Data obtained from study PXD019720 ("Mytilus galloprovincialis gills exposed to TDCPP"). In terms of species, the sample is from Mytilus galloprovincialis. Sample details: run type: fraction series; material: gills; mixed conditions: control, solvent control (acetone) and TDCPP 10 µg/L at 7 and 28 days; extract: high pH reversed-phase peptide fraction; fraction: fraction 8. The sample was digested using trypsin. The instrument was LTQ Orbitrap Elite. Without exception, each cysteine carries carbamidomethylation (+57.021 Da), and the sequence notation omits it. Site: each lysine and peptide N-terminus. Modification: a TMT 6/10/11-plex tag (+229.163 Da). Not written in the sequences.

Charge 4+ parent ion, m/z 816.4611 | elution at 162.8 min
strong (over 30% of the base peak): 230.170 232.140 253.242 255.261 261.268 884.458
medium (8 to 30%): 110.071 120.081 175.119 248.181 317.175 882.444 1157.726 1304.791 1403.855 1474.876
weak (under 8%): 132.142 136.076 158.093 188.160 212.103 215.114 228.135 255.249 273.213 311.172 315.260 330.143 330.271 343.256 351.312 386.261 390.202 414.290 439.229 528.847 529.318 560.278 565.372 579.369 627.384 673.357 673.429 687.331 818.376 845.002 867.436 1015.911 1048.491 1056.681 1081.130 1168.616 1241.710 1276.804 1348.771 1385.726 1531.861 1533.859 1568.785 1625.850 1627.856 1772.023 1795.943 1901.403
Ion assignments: {"175.119": "y1", "232.140": "y2", "673.357": "y6", "884.458": "y8", "1241.710": "y9", "343.256": "b1", "1056.681": "b6", "528.847": "b6^2+", "1157.726": "b7", "579.369": "b7^2+", "1304.791": "b8", "1403.855": "b9", "1474.876": "b10", "845.002": "b12^2+", "158.093": "y1-NH3", "215.114": "y2-NH3", "330.143": "y3-NH3", "867.436": "y8-NH3", "1625.850": "y12-CH4SO", "1772.023": "b13-CH4SO", "315.260": "a1", "1276.804": "a8", "228.135": "LGG internal", "311.172": "PNV internal", "439.229": "PNVQ internal", "120.081": "imm F", "230.170": "tag ion"}
Putative peptide: LKELGGTFVAVDM(ox)WKPNVQVDGR [98%]
Bonds covered: 12 of 22; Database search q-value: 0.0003; Source protein: DJ-1/PfpI domain-containing protein (MGAL_10B009790, A0A8B6DHR2); Measured neutral mass: 3261.815 Da; Order not fixed by the main ion series: K2-G6, V11-D12, M13-W14, P16-N17, V18-D21